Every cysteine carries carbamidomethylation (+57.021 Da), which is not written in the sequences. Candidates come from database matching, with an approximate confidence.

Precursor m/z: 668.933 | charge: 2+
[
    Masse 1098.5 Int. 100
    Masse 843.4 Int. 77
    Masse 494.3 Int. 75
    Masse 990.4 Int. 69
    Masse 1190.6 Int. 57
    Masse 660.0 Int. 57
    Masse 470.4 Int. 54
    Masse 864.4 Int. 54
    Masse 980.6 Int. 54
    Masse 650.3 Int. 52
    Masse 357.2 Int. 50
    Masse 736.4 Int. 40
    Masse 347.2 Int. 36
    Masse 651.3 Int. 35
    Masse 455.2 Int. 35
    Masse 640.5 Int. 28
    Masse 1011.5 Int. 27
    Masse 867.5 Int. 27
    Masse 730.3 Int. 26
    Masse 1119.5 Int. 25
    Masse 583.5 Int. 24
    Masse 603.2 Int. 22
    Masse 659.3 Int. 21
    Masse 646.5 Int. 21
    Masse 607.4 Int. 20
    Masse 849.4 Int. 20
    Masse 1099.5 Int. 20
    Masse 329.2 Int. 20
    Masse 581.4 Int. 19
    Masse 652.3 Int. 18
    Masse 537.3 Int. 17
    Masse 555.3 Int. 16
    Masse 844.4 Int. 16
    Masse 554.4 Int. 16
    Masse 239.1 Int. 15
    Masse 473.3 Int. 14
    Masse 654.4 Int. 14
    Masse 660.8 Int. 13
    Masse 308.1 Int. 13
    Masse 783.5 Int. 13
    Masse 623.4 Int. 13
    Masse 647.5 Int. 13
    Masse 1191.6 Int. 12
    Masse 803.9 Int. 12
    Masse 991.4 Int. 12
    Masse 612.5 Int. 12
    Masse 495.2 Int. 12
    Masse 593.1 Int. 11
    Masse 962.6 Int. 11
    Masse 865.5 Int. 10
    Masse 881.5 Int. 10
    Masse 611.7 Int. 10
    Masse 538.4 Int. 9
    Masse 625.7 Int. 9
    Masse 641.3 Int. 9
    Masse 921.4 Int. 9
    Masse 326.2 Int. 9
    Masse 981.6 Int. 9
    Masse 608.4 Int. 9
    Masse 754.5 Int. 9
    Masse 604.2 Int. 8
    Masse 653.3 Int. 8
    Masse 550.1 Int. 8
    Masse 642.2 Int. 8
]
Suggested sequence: AVAAQILSLLPLK
Reliability: strong, 90%
Alternatives: none
Mods: none
Calculated monoisotopic mass: 1335.8490 Da
Matched intensity: 25%
Cleavages seen: 4 of 12
Neutral mass: 1335.851 Da
Specificity: one end was not made by the enzyme
Fragment ions: 357.2 y3; 470.4 y4; 583.5 y5; 783.5 y7; 554.4 b6; 754.5 b8; 867.5 b9; 980.6 b10; 537.3 b6-NH3; 736.4 b8-H2O; 849.4 b9-H2O; 962.6 b10-H2O; 660.0 p-H2O^2; 981.6 b10+i

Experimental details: Sample details: run type: standard; material: synthetic tryptic peptide pool. These are CID spectra acquired on Orbitrap Fusion ETD. The fragment scans are low resolution (about ±0.5 m/z). No biological sample was used; the peptides were synthesised.